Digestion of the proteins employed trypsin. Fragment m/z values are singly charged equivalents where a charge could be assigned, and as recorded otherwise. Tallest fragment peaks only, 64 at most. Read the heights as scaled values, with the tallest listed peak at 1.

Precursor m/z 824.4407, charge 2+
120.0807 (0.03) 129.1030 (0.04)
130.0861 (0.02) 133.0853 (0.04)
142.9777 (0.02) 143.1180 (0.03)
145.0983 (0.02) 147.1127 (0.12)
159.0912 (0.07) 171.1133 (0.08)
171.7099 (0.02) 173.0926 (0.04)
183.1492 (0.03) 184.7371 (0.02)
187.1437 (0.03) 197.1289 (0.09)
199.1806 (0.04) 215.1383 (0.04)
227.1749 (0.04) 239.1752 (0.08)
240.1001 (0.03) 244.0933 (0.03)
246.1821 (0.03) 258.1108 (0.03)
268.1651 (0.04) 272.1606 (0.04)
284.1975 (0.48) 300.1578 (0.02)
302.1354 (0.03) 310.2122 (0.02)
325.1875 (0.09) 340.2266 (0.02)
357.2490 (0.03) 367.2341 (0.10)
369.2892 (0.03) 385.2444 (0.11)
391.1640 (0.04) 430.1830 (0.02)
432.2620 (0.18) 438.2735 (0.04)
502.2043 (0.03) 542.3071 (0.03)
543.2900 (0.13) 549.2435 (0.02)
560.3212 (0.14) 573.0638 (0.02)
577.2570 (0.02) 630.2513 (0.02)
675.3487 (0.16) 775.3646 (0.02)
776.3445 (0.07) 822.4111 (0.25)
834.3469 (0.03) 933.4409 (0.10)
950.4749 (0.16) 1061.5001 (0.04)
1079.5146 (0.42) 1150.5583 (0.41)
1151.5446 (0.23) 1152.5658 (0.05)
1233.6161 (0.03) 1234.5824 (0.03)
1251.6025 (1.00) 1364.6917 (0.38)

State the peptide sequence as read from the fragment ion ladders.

The precursor, m/z 824.4407 with charge state 2+, has neutral mass 1646.867 Da.

y ions, from the C-terminus, starting at water plus a proton (19.018):
y1 147.1127: +128.0949 = K
y2 246.1821: +99.0694 = V
y3 432.2620: +186.0799 = W
y4 560.3212: +128.0592 = Q
y5 675.3487: +115.0275 = D
y6 822.4111: +147.0624 = F
y7 950.4749: +128.0638 = Q
y8 1079.5146: +129.0397 = E
y9 1150.5583: +71.0437 = A
y10 1251.6025: +101.0442 = T
y11 1364.6917: +113.0892 = L/I
The last y ion falls 283.18 short of MH+, which corresponds to an unread stretch

b-ion series, N-terminus onward, starting at 1.007 (a proton):
b2 171.1133: +170.1060 = tentatively A + V, or G + L/I, order unknown
b3 284.1975: +113.0842 = L/I

Reading, N- to C-terminus: [gap 170.1060]LLTAEQFDQWVK (unresolved stretches are given as masses). Leu and Ile weigh the same, so both are written L.

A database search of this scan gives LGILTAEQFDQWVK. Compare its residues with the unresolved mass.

170.1060: LG, 170.106 by calculation
Peptide mass: 1646.867 Da (calculated).

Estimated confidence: very strong
Peak labels:
imm F	120.0807
y1-H2O	129.1030
y1-NH3	130.0861
a2	143.1180
internal TA-CO	145.0983
y1	147.1127
imm W	159.0912
b2	171.1133
internal TA	173.0926
internal LT-CO	187.1437
internal LT-H2O	197.1289
internal IL-CO	199.1806
internal LT	215.1383
internal IL	227.1749
internal EQ-H2O	240.1001
internal DQ	244.0933
y2	246.1821
internal EQ	258.1108
b3	284.1975
internal TAE	302.1354
internal GILT	385.2444
internal QFD	391.1640
y3	432.2620
y4-H2O	542.3071
y4-NH3	543.2900
y4	560.3212
y5	675.3487
y6	822.4111
y7-NH3	933.4409
y7	950.4749
y8-H2O	1061.5001
y8	1079.5146
y9	1150.5583
y10-NH3	1234.5824
y10	1251.6025
y11	1364.6917